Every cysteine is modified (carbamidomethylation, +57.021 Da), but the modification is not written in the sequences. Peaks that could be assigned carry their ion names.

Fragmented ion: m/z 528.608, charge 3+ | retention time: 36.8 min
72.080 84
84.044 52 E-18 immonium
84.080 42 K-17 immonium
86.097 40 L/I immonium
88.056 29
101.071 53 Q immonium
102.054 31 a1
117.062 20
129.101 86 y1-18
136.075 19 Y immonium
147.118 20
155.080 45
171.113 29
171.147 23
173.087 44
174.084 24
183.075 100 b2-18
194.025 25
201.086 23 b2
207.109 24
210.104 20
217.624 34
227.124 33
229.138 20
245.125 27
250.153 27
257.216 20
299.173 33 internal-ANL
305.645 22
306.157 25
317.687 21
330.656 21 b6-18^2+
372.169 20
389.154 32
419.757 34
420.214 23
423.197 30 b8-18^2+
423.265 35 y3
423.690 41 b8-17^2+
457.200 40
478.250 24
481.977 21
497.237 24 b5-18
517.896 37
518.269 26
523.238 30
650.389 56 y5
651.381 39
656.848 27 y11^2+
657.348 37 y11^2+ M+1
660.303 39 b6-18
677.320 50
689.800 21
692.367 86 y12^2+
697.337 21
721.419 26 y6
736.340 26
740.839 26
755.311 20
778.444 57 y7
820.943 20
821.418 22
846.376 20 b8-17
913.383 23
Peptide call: EAADKYQGANLYIK
ID confidence: 90%
PTMs: none | Formula: C71H110N18O23 | Explained intensity: 46% | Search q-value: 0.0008 | Precursor neutral mass: 1582.802 Da | Stretches of unproven order: E1-A2, D4-Q7, N10-L11, Y12-K14

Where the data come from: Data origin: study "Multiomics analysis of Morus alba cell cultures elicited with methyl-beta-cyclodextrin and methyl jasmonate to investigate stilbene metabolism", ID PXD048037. The sample under study is from Morus alba. enzyme=trypsin. Instrument: 6550 iFunnel Q-TOF LC/MS, CID.